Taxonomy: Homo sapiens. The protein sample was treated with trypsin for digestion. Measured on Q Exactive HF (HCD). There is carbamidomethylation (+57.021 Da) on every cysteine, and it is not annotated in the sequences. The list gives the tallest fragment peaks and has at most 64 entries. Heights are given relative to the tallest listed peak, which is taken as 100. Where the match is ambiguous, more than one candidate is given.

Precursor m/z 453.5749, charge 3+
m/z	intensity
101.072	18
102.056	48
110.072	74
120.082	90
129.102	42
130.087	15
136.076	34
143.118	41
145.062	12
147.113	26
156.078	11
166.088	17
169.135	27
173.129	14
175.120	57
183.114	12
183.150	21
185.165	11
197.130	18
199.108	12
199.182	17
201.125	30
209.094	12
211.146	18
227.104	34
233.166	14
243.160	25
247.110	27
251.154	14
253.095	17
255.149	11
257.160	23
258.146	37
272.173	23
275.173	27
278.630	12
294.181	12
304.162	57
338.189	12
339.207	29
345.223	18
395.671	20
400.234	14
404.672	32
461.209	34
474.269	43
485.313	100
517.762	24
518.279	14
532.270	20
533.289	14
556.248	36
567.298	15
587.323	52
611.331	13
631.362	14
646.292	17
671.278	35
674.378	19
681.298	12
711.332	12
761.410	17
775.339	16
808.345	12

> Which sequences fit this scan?
VM(+15.99)VDANEVPIQK
P(correct): 99%

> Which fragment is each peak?
imm. Q 101.07, imm. E 102.06, y1-H2O+ 129.10, y1-NH3+ 130.09, y1+ 147.11, b2-CH4SO+ 183.11, y4++ 243.16, b2+ 247.11, y2-NH3+ 258.15, y2+ 275.17, b4+ 461.21, y4+ 485.31, b6+ 646.29, b7-CH4SO+ 711.33, b7+ 775.34

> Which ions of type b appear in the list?
b2, b4, b6 and b7.

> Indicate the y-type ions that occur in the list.
y1, y2 and y4.

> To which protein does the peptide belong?
Glycine amidinotransferase, mitochondrial (GATM, P50440), residues 370 to 381.

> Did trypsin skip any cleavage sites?
Count: 0.